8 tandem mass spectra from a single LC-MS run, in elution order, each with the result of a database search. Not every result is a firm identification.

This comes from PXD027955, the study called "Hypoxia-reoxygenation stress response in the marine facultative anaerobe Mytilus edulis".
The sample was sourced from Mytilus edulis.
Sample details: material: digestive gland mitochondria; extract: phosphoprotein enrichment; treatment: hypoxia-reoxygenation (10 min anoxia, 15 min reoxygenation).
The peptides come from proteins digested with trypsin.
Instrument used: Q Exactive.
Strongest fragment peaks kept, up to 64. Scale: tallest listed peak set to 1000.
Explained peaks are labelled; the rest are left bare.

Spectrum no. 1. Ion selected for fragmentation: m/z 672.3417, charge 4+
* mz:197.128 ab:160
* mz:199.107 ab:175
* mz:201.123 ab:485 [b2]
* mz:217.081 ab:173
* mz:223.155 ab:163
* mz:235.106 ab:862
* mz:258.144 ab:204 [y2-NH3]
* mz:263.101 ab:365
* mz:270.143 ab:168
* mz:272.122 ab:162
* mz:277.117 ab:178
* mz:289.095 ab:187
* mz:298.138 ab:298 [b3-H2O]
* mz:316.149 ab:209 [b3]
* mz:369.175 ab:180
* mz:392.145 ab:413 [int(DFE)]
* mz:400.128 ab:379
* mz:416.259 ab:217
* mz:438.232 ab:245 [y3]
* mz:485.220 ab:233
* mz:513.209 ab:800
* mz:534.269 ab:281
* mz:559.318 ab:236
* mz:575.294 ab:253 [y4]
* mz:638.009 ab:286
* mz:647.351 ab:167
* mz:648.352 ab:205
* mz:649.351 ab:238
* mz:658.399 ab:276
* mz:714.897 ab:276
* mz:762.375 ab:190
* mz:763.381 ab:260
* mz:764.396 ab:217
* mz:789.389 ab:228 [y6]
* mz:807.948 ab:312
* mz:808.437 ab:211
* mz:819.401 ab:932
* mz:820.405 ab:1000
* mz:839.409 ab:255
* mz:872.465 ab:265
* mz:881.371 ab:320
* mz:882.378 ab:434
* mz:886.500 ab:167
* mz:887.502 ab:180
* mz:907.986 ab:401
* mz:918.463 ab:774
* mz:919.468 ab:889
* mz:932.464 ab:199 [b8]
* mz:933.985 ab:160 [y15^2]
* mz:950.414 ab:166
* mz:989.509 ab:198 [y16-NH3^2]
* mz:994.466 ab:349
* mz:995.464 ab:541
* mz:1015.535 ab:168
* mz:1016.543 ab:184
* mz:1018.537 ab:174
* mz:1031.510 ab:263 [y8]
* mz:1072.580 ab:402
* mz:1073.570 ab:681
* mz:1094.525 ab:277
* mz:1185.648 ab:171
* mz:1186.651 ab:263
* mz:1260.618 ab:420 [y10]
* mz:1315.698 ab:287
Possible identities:
  SIDFEVQLDKHITQLEDVHYQK as its M+1 isotope 0.80
  SIDFEVQ[Deamidated]LDKHITQLEDVHYQK 0.05
The extra dalton could be deamidation or an isotope peak.
Protein: PrlC (MEDL_1095, A0A8S3PS05)

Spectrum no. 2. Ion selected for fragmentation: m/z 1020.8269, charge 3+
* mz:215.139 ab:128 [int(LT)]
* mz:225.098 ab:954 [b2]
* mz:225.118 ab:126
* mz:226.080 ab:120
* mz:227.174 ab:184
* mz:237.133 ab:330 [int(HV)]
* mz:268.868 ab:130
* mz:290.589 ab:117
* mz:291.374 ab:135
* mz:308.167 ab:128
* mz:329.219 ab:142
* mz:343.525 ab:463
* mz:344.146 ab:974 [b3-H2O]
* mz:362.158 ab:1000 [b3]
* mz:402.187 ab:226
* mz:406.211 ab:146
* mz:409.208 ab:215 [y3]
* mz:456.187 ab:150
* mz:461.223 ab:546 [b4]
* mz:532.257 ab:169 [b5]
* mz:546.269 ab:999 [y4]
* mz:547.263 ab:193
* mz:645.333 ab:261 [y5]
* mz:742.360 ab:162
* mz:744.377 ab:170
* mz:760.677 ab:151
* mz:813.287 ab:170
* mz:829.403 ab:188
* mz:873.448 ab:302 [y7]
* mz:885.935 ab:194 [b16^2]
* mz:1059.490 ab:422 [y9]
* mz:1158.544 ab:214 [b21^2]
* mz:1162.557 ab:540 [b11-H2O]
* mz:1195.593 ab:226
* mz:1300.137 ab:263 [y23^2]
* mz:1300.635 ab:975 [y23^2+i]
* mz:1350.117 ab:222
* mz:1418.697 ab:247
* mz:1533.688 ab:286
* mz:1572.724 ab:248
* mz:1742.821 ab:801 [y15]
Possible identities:
  SHHVAFSAELTHPIENMVADEVVHFDK as its M+1 isotope 0.90
Intensity explained: 68% | Cleavages seen: 12 of 26 | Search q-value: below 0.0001 | Protein: Heavy metal-binding protein HIP (MEDL_16666, A0A8S3R300)

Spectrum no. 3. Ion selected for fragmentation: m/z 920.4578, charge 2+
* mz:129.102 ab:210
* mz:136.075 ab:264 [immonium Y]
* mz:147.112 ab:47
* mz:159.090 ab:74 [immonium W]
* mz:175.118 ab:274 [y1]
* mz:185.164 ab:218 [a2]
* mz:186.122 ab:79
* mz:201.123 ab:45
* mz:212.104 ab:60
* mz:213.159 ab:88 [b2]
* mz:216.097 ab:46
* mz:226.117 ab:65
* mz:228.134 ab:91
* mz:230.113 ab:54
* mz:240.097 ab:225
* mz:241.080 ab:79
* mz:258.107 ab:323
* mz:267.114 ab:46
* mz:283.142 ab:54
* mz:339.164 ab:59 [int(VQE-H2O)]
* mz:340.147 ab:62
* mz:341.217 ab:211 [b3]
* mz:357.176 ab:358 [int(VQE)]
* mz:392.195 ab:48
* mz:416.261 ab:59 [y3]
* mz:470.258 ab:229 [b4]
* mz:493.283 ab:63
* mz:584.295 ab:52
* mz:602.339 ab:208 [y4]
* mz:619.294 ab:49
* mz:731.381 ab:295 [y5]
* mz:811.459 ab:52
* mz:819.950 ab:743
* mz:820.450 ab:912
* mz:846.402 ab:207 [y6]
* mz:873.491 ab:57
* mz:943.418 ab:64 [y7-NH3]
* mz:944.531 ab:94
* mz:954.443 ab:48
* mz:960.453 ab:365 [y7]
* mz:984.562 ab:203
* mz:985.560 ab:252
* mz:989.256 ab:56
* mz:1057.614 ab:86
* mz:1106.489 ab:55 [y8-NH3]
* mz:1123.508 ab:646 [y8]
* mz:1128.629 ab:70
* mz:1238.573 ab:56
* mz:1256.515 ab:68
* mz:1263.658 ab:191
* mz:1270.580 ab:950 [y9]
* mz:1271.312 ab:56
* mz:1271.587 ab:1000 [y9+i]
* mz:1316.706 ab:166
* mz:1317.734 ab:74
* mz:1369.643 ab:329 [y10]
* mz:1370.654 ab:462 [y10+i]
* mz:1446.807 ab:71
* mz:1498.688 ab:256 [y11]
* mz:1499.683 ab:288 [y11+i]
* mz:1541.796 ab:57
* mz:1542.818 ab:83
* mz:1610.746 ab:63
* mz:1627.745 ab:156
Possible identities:
  IVQEVFYNDEWQLR as its M+1 isotope 0.99
Intensity explained: 57% | Cleavages seen: 11 of 13 | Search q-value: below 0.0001

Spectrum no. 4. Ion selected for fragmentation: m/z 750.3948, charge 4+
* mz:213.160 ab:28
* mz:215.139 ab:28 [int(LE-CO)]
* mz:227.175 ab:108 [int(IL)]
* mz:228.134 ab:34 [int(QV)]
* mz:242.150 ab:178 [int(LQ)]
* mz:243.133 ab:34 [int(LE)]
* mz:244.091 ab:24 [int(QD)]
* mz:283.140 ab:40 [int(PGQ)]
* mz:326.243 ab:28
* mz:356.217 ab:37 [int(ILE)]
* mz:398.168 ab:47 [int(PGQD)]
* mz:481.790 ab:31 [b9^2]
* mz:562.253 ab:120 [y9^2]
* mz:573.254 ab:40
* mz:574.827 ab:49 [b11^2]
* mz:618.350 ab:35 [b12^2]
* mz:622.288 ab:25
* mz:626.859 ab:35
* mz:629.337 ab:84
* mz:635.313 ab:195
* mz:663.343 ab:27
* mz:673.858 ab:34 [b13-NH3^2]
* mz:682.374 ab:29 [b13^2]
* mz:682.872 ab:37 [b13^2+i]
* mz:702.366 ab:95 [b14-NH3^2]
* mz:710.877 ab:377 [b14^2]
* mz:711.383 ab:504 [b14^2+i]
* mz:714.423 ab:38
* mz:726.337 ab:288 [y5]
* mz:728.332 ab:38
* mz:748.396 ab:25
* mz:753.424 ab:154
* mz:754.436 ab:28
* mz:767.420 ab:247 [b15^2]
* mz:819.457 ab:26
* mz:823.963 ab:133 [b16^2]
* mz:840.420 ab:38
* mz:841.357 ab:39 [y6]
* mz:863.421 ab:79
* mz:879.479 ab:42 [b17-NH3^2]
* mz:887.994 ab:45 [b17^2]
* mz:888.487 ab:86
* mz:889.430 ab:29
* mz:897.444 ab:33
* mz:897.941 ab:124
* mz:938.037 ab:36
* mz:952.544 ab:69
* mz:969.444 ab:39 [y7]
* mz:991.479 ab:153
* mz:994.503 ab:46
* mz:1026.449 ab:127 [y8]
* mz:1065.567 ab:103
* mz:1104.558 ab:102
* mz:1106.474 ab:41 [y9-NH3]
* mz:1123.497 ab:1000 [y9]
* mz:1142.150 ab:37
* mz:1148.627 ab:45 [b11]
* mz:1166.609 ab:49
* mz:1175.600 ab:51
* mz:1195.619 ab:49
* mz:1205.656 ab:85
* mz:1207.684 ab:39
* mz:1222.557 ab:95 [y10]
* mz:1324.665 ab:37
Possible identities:
  KPGRPAILEADSQGILQVPGQDWSMFR as its M+2 isotope 0.98
Intensity explained: 66% | Cleavages seen: 13 of 26 | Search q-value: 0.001

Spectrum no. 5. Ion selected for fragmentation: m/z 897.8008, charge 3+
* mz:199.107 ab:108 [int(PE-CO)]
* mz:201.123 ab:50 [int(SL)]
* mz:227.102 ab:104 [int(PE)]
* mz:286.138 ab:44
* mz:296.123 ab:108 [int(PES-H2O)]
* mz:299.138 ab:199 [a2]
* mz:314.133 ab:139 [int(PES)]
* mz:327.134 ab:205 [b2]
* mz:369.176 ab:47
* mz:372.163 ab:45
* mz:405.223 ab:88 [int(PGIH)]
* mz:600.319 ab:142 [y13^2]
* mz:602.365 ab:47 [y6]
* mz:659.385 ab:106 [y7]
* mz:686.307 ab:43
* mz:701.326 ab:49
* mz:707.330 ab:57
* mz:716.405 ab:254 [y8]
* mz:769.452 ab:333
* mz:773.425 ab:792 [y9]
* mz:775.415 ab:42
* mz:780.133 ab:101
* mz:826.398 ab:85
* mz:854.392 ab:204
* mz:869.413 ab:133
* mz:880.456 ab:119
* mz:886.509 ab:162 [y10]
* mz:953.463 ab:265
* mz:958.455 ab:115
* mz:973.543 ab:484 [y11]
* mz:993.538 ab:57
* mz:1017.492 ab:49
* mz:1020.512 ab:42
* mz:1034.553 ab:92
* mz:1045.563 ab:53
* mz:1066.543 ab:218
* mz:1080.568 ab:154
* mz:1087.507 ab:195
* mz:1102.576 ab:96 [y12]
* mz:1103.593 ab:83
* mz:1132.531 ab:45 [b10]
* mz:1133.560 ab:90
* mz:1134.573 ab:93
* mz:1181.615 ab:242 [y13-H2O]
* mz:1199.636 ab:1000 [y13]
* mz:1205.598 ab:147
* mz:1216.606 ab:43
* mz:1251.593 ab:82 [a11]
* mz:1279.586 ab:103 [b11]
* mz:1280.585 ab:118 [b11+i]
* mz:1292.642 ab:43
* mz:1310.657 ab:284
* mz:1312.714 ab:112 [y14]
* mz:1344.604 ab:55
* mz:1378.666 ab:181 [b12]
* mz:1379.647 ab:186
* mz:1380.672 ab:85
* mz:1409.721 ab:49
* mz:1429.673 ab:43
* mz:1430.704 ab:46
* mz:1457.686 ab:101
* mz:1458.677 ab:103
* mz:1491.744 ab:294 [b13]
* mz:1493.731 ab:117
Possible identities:
  YYVPGIHGMNFVLPESLGGGGVASLR as its M+1 isotope 0.90
Intensity explained: 56% | Cleavages seen: 12 of 25 | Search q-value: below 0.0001 | Protein: Uncharacterized protein (MEDL_18128, A0A8S3RA81)

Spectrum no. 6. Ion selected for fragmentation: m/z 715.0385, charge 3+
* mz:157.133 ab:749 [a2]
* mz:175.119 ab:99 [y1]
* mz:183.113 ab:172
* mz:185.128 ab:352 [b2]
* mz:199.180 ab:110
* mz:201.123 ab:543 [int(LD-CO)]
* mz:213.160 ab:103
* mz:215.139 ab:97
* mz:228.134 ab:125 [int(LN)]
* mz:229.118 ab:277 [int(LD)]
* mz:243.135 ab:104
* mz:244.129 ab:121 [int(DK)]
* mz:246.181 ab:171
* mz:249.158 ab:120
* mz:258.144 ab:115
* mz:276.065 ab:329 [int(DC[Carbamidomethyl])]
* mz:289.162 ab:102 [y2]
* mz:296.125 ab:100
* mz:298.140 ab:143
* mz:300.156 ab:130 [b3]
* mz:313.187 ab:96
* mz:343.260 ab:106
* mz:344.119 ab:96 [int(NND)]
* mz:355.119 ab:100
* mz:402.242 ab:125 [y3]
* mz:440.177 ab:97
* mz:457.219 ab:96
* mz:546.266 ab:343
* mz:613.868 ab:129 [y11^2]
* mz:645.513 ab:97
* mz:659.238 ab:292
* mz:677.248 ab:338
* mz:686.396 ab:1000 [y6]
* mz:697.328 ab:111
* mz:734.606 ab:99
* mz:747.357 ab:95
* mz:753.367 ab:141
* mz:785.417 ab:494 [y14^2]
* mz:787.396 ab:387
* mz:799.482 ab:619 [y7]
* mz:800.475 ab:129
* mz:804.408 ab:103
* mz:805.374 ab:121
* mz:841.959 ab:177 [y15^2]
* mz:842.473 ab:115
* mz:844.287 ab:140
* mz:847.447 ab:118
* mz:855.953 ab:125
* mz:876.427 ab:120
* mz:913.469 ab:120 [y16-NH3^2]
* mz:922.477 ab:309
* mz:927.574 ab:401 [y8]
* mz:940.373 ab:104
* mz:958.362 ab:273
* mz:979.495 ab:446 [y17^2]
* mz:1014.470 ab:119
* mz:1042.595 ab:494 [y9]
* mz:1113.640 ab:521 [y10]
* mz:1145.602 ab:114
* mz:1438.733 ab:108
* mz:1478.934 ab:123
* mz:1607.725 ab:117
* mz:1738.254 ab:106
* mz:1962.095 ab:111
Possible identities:
  ALDC[Carbamidomethyl]LNNDLADKLGNLLNR as its M+1 isotope 0.99
Intensity explained: 55% | Cleavages seen: 13 of 18 | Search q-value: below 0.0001

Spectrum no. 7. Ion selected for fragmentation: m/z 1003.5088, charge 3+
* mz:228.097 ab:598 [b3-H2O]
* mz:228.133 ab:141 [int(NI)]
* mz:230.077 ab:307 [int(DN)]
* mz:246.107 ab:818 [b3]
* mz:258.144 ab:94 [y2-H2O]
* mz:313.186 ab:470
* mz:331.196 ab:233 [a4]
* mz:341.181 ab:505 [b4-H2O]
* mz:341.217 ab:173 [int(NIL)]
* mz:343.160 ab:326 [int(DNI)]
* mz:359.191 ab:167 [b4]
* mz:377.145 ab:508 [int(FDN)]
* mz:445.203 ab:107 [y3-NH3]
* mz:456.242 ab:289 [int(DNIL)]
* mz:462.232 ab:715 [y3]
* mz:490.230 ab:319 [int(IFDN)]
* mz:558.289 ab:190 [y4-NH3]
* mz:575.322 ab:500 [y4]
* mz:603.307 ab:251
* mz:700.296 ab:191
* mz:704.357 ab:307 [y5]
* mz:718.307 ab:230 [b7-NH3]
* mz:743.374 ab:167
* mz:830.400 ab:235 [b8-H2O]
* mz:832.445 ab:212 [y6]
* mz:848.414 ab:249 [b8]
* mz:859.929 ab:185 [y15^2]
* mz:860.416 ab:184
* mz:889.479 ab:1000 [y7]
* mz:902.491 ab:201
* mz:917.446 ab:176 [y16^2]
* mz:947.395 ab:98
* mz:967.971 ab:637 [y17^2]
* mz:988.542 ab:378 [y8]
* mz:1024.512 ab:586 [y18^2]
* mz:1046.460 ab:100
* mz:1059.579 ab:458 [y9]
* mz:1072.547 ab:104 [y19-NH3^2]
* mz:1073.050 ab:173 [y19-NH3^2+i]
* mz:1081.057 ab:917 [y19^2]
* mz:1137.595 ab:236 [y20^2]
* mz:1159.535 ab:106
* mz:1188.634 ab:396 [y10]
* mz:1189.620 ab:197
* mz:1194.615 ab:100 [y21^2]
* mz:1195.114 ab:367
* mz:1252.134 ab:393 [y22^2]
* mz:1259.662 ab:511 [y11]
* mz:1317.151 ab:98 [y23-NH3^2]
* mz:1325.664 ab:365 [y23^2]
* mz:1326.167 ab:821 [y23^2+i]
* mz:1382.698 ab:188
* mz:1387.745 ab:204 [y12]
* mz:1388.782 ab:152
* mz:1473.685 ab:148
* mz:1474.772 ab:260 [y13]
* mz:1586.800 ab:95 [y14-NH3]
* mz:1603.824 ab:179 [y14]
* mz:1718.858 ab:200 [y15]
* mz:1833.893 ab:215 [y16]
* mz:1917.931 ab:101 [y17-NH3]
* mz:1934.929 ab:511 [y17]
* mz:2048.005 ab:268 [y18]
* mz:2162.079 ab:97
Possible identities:
  SGTIFDNILITDDESKAEAVGKELWEK 0.75

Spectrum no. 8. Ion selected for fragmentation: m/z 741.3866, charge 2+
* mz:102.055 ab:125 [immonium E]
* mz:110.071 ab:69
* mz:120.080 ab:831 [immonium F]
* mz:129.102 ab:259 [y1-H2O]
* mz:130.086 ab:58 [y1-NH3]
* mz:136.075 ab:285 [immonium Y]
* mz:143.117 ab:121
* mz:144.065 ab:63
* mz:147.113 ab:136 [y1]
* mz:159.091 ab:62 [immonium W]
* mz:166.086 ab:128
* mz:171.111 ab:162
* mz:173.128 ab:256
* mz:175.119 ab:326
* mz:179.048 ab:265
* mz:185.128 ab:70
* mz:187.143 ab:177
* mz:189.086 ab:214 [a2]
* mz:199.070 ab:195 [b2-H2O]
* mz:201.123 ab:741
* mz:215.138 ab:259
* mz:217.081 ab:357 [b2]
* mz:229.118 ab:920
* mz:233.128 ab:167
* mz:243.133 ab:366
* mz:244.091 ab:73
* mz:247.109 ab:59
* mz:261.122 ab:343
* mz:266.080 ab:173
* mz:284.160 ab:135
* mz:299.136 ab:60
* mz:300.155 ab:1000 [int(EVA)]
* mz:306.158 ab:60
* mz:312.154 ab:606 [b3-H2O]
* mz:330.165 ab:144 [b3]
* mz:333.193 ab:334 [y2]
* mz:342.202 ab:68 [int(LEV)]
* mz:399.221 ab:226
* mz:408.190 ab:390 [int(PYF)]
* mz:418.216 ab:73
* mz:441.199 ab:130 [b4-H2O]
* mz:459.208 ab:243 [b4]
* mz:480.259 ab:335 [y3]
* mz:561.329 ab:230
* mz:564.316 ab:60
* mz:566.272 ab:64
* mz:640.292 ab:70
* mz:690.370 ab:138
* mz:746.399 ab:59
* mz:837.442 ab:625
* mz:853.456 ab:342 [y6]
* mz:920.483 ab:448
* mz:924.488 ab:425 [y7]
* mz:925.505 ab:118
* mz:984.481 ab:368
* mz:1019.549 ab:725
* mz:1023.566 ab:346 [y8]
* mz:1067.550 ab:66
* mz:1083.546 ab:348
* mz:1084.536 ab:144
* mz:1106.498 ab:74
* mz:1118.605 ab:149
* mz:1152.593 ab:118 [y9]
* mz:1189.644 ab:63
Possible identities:
  DTLEVALPYFWK 0.75